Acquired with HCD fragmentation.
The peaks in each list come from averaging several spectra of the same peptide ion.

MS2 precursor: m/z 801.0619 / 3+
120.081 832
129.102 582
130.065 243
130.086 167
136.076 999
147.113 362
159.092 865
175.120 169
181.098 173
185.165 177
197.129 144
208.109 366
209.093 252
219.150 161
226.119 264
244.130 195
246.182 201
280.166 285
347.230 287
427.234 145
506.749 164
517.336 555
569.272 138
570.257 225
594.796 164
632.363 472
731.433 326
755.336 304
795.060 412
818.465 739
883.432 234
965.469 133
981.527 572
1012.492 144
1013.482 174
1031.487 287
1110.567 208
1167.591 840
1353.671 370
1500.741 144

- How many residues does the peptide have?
  Peptide length = 21 residues.

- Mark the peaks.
  y1 147.113
y2 246.182
y3 347.230
y5 517.336
y6 632.363
y7 731.433
y8 818.465
y9 981.527
y10 1110.567
y11 1167.591
y12 1353.671
y13 1500.741
y17++ 965.469
b2 226.119
y1-H2O 129.102
y1-NH3 130.086
b2-H2O 208.109
b2-NH3 209.093
b5-H2O 569.272
b5-NH3 570.257
b7-H2O 755.336
b8-H2O 883.432
b9-NH3 1031.487
prec-H2O+++ 795.060
PV internal 197.129
DK internal 244.130
imm(F) 120.081
imm(Y) 136.076
imm(W) 159.092

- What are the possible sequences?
  QPVFDADKFWGEYSVDGLTVK
Match confidence: 99%

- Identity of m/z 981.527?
  Assignment for m/z 981.527: y9, i.e. the last 9 residues (YSVDGLTVK), charge 1+.

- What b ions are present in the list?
  b2.

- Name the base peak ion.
  The ion imm(Y) gives the peak at m/z 136.076; it corresponds to the immonium ion of tyrosine.